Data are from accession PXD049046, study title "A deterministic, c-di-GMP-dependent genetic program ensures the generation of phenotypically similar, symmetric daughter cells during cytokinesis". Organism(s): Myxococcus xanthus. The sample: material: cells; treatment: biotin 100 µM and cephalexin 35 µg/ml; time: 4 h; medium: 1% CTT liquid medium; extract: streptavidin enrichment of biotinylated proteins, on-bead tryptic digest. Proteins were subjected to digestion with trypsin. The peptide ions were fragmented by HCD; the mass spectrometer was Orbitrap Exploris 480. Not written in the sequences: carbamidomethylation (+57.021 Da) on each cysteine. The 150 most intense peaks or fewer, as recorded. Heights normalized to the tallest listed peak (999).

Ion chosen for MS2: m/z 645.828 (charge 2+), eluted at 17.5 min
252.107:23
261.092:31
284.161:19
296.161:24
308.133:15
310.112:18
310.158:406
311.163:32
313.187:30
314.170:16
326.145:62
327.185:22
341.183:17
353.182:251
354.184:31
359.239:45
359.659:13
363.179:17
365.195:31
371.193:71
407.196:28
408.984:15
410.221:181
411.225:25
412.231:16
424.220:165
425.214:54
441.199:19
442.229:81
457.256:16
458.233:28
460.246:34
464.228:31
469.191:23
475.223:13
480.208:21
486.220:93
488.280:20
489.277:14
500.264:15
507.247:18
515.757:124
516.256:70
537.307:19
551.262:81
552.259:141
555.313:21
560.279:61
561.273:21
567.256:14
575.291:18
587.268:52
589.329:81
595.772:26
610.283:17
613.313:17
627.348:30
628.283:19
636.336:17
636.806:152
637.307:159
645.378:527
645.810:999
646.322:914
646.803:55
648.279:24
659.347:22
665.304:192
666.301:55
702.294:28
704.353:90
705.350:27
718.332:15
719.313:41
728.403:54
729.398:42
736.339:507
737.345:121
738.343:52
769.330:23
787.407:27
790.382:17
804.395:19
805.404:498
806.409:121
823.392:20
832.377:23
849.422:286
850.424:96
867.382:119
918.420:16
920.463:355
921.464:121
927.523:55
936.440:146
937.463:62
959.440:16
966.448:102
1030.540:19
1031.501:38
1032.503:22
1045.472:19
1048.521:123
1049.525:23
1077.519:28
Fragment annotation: y3 363.179, y4 464.228, y5 551.262, y6 665.304, y7 736.339, y8 849.422, y8²⁺ 425.214, y9 920.463, y10 1048.521, b3 371.193, b4 442.229, b5 555.313, y6-NH3 648.279, y7-H2O 718.332, y7-NH3 719.313, y10-NH3 1031.501, y10-H2O²⁺ 515.757, b3-H2O 353.182, b4-H2O 424.220, b5-H2O 537.307, p-NH3²⁺ 637.307, internal LQA 313.187, b3-H2O iso1 354.184, y10-H2O²⁺ iso1 516.256, y6 iso1 666.301, y7 iso1 737.345, y7 iso2 738.343, y8 iso1 850.424, y9 iso1 921.464, y10-NH3 iso1 1032.503, y10 iso1 1049.525
Peptide candidates:
- ELQALANSTGMR: 99%
PTMs: none
Chemical formula: C52H91N17O19S
Bonds covered: 8 of 11
Residues the ladder does not order: E1-L2, G10-R12